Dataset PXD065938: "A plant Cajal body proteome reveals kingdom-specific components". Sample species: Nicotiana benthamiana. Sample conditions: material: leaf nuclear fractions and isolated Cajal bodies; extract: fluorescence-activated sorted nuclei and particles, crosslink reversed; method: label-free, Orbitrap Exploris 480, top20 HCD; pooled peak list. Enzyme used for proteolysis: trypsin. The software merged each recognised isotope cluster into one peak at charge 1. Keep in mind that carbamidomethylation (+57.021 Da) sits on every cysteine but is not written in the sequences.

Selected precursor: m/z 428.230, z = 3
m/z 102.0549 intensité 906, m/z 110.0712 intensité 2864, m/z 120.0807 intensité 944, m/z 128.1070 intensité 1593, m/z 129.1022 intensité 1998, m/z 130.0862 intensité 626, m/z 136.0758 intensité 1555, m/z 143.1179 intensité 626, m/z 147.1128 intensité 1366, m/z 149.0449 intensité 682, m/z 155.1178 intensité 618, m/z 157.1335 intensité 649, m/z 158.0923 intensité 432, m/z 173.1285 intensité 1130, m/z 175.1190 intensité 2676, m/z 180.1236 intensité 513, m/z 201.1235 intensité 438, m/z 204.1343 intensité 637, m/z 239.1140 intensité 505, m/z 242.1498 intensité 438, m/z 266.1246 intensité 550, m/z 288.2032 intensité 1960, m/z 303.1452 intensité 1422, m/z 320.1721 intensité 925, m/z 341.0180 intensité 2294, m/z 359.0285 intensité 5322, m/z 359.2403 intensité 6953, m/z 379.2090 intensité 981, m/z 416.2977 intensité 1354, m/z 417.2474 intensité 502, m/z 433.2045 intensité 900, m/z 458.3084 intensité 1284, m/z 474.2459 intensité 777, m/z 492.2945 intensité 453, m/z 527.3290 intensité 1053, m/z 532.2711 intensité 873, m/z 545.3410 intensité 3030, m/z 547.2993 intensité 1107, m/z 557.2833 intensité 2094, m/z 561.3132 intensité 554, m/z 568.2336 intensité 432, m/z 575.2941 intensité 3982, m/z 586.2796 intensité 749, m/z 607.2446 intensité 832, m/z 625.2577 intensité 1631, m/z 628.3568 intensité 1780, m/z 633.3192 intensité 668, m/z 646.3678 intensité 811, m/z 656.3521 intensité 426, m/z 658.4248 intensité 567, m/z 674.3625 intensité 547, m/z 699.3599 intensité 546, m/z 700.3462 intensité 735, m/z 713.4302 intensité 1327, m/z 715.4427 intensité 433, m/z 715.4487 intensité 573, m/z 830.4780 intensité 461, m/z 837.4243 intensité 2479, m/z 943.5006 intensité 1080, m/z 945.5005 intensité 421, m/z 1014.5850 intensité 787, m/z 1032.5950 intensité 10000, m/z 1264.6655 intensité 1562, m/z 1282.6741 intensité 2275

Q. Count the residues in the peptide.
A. 11 residues in total.

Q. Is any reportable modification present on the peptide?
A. No modifications to list.

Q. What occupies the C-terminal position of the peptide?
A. Lysine (K)

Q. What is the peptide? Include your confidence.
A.
1) HTVDDGLELRK - 0.99

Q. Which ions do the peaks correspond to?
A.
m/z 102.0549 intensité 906 E immonium, m/z 110.0712 intensité 2864 H immonium, m/z 120.0807 intensité 944 n/a, m/z 128.1070 intensité 1593 n/a, m/z 129.1022 intensité 1998 y(1)-H2O, m/z 130.0862 intensité 626 y(1)-NH3, m/z 136.0758 intensité 1555 n/a, m/z 143.1179 intensité 626 n/a, m/z 147.1128 intensité 1366 y(1), m/z 149.0449 intensité 682 n/a, m/z 155.1178 intensité 618 n/a, m/z 157.1335 intensité 649 n/a, m/z 158.0923 intensité 432 n/a, m/z 173.1285 intensité 1130 n/a, m/z 175.1190 intensité 2676 n/a, m/z 180.1236 intensité 513 n/a, m/z 201.1235 intensité 438 n/a, m/z 204.1343 intensité 637 n/a, m/z 239.1140 intensité 505 b(2), m/z 242.1498 intensité 438 n/a, m/z 266.1246 intensité 550 n/a, m/z 288.2032 intensité 1960 n/a, m/z 303.1452 intensité 1422 n/a, m/z 320.1721 intensité 925 b(3)-H2O, m/z 341.0180 intensité 2294 n/a, m/z 359.0285 intensité 5322 n/a, m/z 359.2403 intensité 6953 n/a, m/z 379.2090 intensité 981 n/a, m/z 416.2977 intensité 1354 y(3), m/z 417.2474 intensité 502 n/a, m/z 433.2045 intensité 900 n/a, m/z 458.3084 intensité 1284 n/a, m/z 474.2459 intensité 777 n/a, m/z 492.2945 intensité 453 n/a, m/z 527.3290 intensité 1053 y(4)-H2O, m/z 532.2711 intensité 873 n/a, m/z 545.3410 intensité 3030 y(4), m/z 547.2993 intensité 1107 n/a, m/z 557.2833 intensité 2094 n/a, m/z 561.3132 intensité 554 n/a, m/z 568.2336 intensité 432 b(5), m/z 575.2941 intensité 3982 n/a, m/z 586.2796 intensité 749 n/a, m/z 607.2446 intensité 832 b(6)-H2O, m/z 625.2577 intensité 1631 b(6), m/z 628.3568 intensité 1780 n/a, m/z 633.3192 intensité 668 n/a, m/z 646.3678 intensité 811 n/a, m/z 656.3521 intensité 426 n/a, m/z 658.4248 intensité 567 y(5), m/z 674.3625 intensité 547 n/a, m/z 699.3599 intensité 546 n/a, m/z 700.3462 intensité 735 n/a, m/z 713.4302 intensité 1327 n/a, m/z 715.4427 intensité 433 n/a, m/z 715.4487 intensité 573 y(6), m/z 830.4780 intensité 461 y(7), m/z 837.4243 intensité 2479 n/a, m/z 943.5006 intensité 1080 n/a, m/z 945.5005 intensité 421 y(8), m/z 1014.5850 intensité 787 n/a, m/z 1032.5950 intensité 10000 n/a, m/z 1264.6655 intensité 1562 n/a, m/z 1282.6741 intensité 2275 prec

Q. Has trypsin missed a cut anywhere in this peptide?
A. After R10; 1 in total.

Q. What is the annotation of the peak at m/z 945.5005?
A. m/z 945.5005 is assigned as y(8), that is, the last 8 residues (DDGLELRK), charge 1+.

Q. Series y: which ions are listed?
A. y1, y3, y4, y5, y6, y7 and y8.